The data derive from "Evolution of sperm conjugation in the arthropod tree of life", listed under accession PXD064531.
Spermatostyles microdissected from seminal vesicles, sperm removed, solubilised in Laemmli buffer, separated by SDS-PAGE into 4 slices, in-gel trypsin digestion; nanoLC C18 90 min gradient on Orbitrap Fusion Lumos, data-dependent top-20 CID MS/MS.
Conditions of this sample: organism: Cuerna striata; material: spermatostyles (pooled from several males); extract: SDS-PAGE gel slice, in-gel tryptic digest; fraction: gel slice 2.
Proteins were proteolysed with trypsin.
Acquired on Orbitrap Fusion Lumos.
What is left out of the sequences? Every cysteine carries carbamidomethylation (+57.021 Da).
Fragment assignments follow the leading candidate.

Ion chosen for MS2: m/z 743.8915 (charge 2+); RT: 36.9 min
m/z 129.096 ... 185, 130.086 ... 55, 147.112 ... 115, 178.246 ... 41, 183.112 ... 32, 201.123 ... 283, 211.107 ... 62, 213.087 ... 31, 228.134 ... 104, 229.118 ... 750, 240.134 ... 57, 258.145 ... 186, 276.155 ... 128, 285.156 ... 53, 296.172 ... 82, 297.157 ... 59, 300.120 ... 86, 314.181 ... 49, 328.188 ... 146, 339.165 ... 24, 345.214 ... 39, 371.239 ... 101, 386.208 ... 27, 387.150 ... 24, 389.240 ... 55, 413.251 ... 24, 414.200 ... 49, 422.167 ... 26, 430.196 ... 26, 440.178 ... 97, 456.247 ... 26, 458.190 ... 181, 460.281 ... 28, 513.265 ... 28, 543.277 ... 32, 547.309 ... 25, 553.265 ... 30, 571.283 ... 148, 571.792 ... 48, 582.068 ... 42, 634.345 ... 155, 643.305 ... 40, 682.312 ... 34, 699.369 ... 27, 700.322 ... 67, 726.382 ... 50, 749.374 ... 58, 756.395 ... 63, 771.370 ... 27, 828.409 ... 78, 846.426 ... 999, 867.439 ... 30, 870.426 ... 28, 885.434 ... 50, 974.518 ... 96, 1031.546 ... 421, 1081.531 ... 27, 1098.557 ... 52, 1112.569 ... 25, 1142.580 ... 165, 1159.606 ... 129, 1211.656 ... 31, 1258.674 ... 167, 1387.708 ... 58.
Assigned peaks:
| m/z | ion |
|---|---|
| 147.11 | y1 +K |
| 276.16 | y2 +E |
| 389.24 | y3 +I |
| 460.28 | y4 +A |
| 547.31 | y5 +S |
| 634.35 | y6 +S |
| 749.37 | y7 +D |
| 846.43 | y8 +P |
| 974.52 | y9 +K |
| 1031.55 | y10 +G |
| 1159.61 | y11 +Q |
| 1258.67 | y12 +V |
| 1387.71 | y13 +E |
| 229.12 | b2 +VE |
| 328.19 | b3 +V |
| 456.25 | b4 +Q |
| 513.27 | b5 +G |
| 1098.56 | b11 |
| 130.09 | y1-NH3 |
| 258.15 | y2-H2O |
| 828.41 | y8-H2O |
| 1142.58 | y11-NH3 |
| 571.79 | y11-NH3^2 |
| 211.11 | b2-H2O |
| 1081.53 | b11-NH3 |
| 201.12 | a2 |
| 213.09 | internal PD |
| 228.13 | internal VQ |
| 285.16 | internal VQG |
| 300.12 | internal PDS |
| 314.18 | internal QGK |
| 387.15 | internal PDSS |
| 413.25 | internal VQGK |
| 414.20 | internal EVQG |
| 458.19 | internal PDSSA |
Candidate: VEVQGKPDSSAIEK, probability 99%
Chemical formula: C63H107N17O24 | Monoisotopic mass: 1485.7675 Da | Bonds covered: 13 of 13 | From protein: Uncharacterized protein (g.19902, A0A1B6FVL1) | Location: 111-124 | Order taken from the database: none